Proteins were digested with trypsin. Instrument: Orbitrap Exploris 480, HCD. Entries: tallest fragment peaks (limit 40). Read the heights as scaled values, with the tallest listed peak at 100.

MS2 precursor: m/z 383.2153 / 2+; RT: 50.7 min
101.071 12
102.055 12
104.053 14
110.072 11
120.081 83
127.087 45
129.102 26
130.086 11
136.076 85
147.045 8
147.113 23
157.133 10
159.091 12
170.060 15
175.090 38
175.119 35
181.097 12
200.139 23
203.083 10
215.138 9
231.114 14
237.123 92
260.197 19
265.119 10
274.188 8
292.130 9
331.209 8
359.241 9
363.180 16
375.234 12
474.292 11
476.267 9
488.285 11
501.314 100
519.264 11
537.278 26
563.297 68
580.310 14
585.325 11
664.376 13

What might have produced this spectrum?
TYGLGVR (99%)

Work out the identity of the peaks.
  136.076 Imm-Y
  175.119 y1
  237.123 a2
  265.119 b2
  274.188 y2
  331.209 y3
  501.314 y5
  664.376 y6